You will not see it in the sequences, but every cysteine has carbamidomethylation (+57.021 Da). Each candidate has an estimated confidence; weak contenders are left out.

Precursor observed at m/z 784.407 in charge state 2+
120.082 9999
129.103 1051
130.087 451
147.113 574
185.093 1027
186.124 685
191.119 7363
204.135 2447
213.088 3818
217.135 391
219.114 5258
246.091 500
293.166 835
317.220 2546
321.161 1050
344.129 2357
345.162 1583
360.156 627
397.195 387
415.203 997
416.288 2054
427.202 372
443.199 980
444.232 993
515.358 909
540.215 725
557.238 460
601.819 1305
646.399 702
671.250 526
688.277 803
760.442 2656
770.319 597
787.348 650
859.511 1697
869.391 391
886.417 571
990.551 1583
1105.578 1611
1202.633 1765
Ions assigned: [(147.113, "y_1 +K"), (204.135, "y_2 +G"), (317.220, "y_3 +L"), (416.288, "y_4 +V"), (515.358, "y_5 +V"), (646.399, "y_6 +M"), (760.442, "y_7 +N"), (859.511, "y_8 +V"), (990.551, "y_9 +M"), (1105.578, "y_10 +D"), (1202.633, "y_11 +P"), (601.819, "y_11++"), (219.114, "b_2 +AF"), (129.103, "y_1-H2O"), (130.087, "y_1-NH3"), (186.124, "y_2-H2O"), (191.119, "a_2"), (185.093, "internal-PD-CO"), (213.088, "internal-PD"), (246.091, "internal-NM"), (344.129, "internal-PDM"), (345.162, "internal-MVN"), (360.156, "internal-FPD"), (443.199, "internal-PDMV"), (444.232, "internal-VNMV"), (557.238, "internal-PDMVN"), (688.277, "internal-PDMVNM"), (120.082, "immonium F")]
ID: AFFPDMVNMVVLGK [very high]
Mods: none
Theoretical neutral mass: 1566.7938 Da

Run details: The sample comes from Homo sapiens. Acquired with HCD fragmentation.